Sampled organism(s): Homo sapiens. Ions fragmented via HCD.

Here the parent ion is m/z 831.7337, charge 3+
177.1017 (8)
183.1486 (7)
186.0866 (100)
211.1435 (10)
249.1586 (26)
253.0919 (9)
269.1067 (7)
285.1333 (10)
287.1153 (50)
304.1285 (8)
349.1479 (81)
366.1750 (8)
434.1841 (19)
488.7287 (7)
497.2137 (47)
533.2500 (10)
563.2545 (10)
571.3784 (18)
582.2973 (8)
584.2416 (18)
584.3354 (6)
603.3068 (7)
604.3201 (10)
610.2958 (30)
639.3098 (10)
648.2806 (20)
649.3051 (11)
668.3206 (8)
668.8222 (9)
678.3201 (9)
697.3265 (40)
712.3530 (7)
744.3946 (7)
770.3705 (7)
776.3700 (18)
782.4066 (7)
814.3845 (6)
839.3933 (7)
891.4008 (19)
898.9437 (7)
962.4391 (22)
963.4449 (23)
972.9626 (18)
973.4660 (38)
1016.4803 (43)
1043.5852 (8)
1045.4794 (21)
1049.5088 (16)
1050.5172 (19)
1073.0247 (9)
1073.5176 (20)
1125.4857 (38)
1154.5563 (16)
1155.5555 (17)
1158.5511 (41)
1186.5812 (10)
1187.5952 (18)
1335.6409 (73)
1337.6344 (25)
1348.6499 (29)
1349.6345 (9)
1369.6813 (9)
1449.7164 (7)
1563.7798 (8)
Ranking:
- GQYISPFHDIPIYADKDVFHM (high, 99%)
Mods: none | Elemental formula: C117H165N27O32S | Calculated mass: 2492.1835 Da | Error: -1.7 ppm | Backbone bonds with an ion: 14 of 20 | Neutral mass: 2492.179 Da | Residues the ladder does not order: G1-Q2, P6-D9, P11-I12, H20-M21
Identified fragments: 287.1153 [y2] | 434.1841 [y3] | 533.2500 [y4] | 648.2806 [y5] | 776.3700 [y6] | 891.4008 [y7] | 962.4391 [y8] | 1125.4857 [y9] | 563.2545 [y9++] | 1335.6409 [y11] | 668.3206 [y11++] | 972.9626 [y16++] | 1016.4803 [y17++] | 1073.0247 [y18++] | 1154.5563 [y19++] | 186.0866 [b2] | 349.1479 [b3] | 1045.4794 [b9] | 1158.5511 [b10] | 269.1067 [y2-H2O] | 183.1486 [IP-CO internal] | 211.1435 [IP internal] | 253.0919 [HD internal] | 285.1333 [FH internal] | 366.1750 [HDI internal] | 497.2137 [PFHD internal] | 610.2958 [PFHDI internal] | 668.8222 [y11++ isotope] | 963.4449 [y8 isotope] | 973.4660 [y16++ isotope] | 1073.5176 [y18++ isotope]